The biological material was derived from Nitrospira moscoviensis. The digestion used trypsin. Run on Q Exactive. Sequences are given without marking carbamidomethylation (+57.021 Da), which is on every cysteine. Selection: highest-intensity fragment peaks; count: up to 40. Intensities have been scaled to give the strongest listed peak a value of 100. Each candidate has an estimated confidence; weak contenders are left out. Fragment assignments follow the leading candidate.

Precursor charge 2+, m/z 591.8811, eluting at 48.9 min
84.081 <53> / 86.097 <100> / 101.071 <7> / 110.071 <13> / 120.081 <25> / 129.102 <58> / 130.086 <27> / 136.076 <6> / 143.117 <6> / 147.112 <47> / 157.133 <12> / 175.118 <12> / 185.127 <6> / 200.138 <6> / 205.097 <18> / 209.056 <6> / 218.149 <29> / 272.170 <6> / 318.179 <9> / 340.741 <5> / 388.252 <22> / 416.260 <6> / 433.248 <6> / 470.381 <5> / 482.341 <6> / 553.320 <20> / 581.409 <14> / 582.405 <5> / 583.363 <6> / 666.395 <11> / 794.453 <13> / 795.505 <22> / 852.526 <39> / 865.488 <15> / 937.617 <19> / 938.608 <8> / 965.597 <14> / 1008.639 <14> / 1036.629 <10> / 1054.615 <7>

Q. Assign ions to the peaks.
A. 84.081 is imm K-NH3 | 86.097 is imm L/I | 129.102 is y1-H2O | 130.086 is y1-NH3 | 147.112 is y1 | 157.133 is internal LA-CO | 185.127 is internal LA | 200.138 is y2-H2O | 218.149 is y2 | 340.741 is b6²⁺ | 388.252 is y4 | 482.341 is b4 | 581.409 is b5 | 583.363 is parent-NH3²⁺ | 795.505 is b7 | 852.526 is b8 | 937.617 is a9 | 965.597 is b9 | 1008.639 is y10-H2O

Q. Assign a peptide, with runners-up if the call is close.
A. RLVLVVDGLAK
ID confidence: 99%